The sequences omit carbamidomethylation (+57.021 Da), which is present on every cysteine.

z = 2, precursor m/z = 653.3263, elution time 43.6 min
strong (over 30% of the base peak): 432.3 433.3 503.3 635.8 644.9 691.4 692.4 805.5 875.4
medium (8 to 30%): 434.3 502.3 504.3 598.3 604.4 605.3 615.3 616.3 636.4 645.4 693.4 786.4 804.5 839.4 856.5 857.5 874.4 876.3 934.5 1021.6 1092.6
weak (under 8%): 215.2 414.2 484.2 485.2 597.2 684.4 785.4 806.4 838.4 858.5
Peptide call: VDASELSTAPTSK (prob. 0.99)
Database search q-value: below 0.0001
From protein: Cytochrome c oxidase subunit (AB1Y20_015813, A0AB34K2J6)
Location: 2-14
Assigned peaks:
m/z 215.2: b2
m/z 414.2: y4-H2O
m/z 432.3: y4
m/z 484.2: b5-H2O
m/z 502.3: b5
m/z 503.3: y5
m/z 597.2: b6-H2O
m/z 604.4: y6
m/z 615.3: b6
m/z 684.4: b7-H2O
m/z 691.4: y7
m/z 785.4: b8-H2O
m/z 786.4: y8-H2O or b8-NH3
m/z 804.5: y8
m/z 856.5: b9-H2O
m/z 874.4: b9

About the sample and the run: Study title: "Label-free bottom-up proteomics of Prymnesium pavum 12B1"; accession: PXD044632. Sample organism: Prymnesium parvum. The protease here was trypsin. Run on Orbitrap Fusion, fragmented with CID. MS2 resolution: low (0.5 m/z tolerance).